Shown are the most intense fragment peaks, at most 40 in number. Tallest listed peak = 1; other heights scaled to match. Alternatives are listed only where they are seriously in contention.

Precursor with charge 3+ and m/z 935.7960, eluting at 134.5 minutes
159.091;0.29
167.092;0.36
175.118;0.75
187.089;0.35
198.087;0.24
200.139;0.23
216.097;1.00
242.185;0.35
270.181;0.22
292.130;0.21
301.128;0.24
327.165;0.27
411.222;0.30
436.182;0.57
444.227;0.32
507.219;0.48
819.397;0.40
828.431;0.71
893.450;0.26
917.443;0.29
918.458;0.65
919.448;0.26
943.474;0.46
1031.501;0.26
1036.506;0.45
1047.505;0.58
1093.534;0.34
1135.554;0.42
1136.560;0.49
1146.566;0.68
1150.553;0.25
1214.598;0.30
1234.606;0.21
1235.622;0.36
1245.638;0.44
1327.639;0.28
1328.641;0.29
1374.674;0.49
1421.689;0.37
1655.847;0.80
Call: GTGYGALNWTEPALEVVEVC(cam)RPC(cam)VK (prob. 99%)
PTMs: carbamidomethylation on C20 and carbamidomethylation on C23; Elemental formula: C123H193N33O38S2; Calculated mass: 2804.3626 Da; Error: +1.3 ppm; Share of listed intensity explained: 58%; Backbone bonds with an ion: 13 of 24; Precursor neutral mass: 2804.366 Da; Residues the ladder does not order: G1-G3, Y4-G5, T10-E11, P12-L14, C20-K25
Matched peaks:
b3 216.097
y14 1655.847
y14(2+) 828.431
y9 1146.566
y7 918.458
y8 1047.505
b5 436.182
y11 1374.674
b6 507.219
y16(2+) 943.474
y17(2+) 1036.506
y10 1245.638
y6 819.397
y18(2+) 1093.534
EPAL internal 411.222
Imm-W 159.091
NW internal 301.128
b3-H2O 198.087
YGA internal 292.130

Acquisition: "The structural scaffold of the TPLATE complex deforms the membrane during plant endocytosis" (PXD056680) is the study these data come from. Origin (species): Arabidopsis thaliana. Digestion of the proteins employed trypsin.